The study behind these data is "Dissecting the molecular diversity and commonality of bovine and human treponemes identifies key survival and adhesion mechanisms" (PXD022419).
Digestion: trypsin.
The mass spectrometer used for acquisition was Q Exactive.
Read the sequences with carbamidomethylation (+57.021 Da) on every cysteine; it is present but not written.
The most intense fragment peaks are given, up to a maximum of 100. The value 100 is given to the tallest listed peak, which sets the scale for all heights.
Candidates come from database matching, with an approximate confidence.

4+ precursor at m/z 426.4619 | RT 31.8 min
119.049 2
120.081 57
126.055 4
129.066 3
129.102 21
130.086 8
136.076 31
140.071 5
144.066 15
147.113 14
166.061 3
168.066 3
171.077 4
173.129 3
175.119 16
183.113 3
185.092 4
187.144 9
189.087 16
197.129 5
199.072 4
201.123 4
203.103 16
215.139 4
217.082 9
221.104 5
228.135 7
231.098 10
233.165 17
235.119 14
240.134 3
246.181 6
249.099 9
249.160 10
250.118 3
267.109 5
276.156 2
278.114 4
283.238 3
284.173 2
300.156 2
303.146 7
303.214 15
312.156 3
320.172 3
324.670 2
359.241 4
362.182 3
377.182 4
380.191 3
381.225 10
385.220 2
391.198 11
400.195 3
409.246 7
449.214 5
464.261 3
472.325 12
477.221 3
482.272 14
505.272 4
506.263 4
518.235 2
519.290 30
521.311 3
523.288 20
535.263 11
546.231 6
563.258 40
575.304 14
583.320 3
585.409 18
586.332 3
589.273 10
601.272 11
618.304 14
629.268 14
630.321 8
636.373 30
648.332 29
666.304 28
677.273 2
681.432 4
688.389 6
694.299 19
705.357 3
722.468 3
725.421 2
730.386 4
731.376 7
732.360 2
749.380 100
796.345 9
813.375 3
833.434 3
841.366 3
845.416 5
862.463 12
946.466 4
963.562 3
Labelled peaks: 749.380: y6 | 120.081: Imm-F | 563.258: b4 | 136.076: Imm-Y | 519.290: y4 | 648.332: y5 | 666.304: a5 | 694.299: b5 | 189.087: int(ES-CO) | 175.119: y1 | 303.214: y2 | 862.463: y7 | 535.263: a4 | 217.082: int(ES) | 187.144: int(IT-CO) | 630.321: y5-H2O | 303.146: b2-NH3 | 731.376: y6-H2O | 546.231: b4-NH3 | 449.214: b3 | 197.129: int(IT-H2O) | 215.139: int(IT) | 199.072: int(ES-H2O) | 505.272: y8^2+ | 320.172: b2 | 841.366: b6 | 813.375: a6 | 400.195: int(REN) | 324.670: y5^2+ | 677.273: b5-NH3 | 732.360: y6-NH3
Top hit: YRENMFITESEKR (very strong, 99%)
Calculated monoisotopic mass: 1701.8145 Da
Mass error: +2.4 ppm
Backbone bonds with an ion: 10 of 12
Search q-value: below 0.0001
From protein: Threonine--tRNA ligase (thrS, A0A0B7GZ01)
Observed mass: 1701.818 Da
Residues the ladder does not order: Y1-R2, S10-E11
Probably mixed in: TEVTDFTTPHK (3+), giving 147.113: y1 | 231.098: b2 | 284.173: y2 | 381.225: y3 | 482.272: y4 | 583.320: y5 | 730.386: y6 | 845.416: y7 | 946.466: y8